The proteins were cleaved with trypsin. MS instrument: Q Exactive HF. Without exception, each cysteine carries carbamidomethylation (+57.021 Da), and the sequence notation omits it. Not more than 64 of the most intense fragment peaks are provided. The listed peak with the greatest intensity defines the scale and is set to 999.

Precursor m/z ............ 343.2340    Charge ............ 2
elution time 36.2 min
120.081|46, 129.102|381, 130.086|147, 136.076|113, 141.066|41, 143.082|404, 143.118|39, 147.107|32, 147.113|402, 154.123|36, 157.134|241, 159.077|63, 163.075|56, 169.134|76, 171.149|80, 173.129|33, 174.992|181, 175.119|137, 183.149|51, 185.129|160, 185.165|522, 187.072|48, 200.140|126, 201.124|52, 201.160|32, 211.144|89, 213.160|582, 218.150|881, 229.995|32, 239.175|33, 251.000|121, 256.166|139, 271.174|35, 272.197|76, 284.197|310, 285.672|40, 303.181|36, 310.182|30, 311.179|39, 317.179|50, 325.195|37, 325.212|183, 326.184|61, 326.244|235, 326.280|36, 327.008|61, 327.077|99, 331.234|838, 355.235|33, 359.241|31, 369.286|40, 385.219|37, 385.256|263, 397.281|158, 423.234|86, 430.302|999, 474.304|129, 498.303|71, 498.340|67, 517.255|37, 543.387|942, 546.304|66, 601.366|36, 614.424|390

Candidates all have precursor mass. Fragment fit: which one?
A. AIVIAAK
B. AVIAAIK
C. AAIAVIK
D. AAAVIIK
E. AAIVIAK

E
Series b and y, matched ions: 6 for A, 5 for B, 7 for C, 5 for D and 10 for E.

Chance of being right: 0.99
Assignments: 129.102 = y1-H2O, 130.086 = y1-NH3, 143.082 = b2, 147.113 = y1, 157.134 = int. AI-CO, 185.129 = int. AI, 185.165 = int. IV-CO, 200.140 = y2-H2O, 201.124 = y2-NH3, 213.160 = int. IV, 218.150 = y2, 256.166 = b3, 272.197 = y5++, 284.197 = int. AIV, 326.244 = int. IVI, 331.234 = y3, 355.235 = b4, 397.281 = int. AIVI, 430.302 = y4, 543.387 = y5, 614.424 = y6